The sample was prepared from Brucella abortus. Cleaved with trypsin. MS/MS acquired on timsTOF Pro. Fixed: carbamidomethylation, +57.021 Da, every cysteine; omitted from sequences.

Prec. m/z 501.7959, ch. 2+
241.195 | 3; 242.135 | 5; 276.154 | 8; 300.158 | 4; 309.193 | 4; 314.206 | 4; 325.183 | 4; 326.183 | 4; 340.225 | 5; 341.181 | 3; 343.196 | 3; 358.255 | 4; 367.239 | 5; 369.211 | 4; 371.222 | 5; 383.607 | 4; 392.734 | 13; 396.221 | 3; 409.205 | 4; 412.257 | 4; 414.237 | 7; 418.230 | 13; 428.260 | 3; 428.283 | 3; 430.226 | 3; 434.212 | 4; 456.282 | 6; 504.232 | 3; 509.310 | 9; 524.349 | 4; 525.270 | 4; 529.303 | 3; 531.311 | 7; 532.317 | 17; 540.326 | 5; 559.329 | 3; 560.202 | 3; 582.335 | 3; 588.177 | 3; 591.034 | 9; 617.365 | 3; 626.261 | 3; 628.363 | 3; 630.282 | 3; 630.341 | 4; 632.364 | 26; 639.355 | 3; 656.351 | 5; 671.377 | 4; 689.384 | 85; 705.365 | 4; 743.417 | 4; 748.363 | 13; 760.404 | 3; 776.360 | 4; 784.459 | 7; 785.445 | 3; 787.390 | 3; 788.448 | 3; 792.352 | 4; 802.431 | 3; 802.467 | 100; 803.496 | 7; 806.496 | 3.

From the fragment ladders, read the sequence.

The precursor ion at m/z 501.7959 carries charge 2+, so its neutral mass is 1001.577 Da.

From a start of water plus a proton (19.018), the y ions read from the C-terminal end:
y2 276.154: +257.136 = maybe A + W, or E + K, or R + T; order not shown
y4 418.230: +142.076 = maybe A + A
y5 531.311: +113.081 = L/I
y6 632.364: +101.053 = T
y7 689.384: +57.020 = G
y8 802.467: +113.083 = L/I
Last y -> MH+ (whole peptide): 200.12 = maybe L/I + S, or T + V; order not shown

b ladder, starting at 1.007 for a proton, read from the N-terminus:
b? 314.206: +313.199 = an open gap
b? 371.222: +57.016 = G

Sequence with mass gaps: <200.12>LGTL<142.076><257.136>. Any L could be I.

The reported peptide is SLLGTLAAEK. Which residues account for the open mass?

Gap 200.12 -> SL (200.116)
Gap 142.076 -> AA (142.074)
Gap 257.136 -> EK (257.138)
Calculated mass 1001.576 Da; observed 1001.577 Da.

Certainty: 99%
Matched peaks: 802.467 -> y(8), 689.384 -> y(7), 632.364 -> y(6), 392.734 -> y(8)-H2O++, 418.230 -> y(4), 276.154 -> y(2), 784.459 -> y(8)-H2O, 531.311 -> y(5), 371.222 -> b(4), 671.377 -> y(7)-H2O, 314.206 -> b(3), 343.196 -> internal GTLA, 785.445 -> y(8)-NH3